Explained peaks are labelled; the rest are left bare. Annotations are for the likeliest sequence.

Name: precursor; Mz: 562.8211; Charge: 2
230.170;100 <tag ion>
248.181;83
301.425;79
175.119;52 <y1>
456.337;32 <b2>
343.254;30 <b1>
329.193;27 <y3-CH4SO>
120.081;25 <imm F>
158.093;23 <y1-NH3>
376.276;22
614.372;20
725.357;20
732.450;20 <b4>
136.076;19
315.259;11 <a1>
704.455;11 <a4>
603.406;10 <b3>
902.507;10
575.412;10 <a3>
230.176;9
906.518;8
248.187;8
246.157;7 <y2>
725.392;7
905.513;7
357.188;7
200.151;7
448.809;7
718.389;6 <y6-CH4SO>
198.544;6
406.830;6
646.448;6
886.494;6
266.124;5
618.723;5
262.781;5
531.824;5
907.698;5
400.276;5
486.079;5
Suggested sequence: (+229.16)-LLFEM(+15.99)AR
Confidence: very high
Formula: C48[13C]4H86N11[15N]O13S; Theoretical neutral mass: 1123.6263 Da; Backbone bonds with an ion: 6 of 6; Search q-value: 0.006; Precursor neutral mass: 1123.628 Da; Stretches of unproven order: none

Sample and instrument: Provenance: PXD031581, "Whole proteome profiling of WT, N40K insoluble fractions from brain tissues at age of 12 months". The sample analysed here came from Mus musculus. Sample details: run type: fraction series; material: hippocampus; time: 12 months of age; extract: RIPA-insoluble fraction (8 M urea, 2% SDS); tmt mix: wild type and N40K transgenic; fraction: 34. The proteins had been digested by trypsin. Setup: Q Exactive HF, HCD.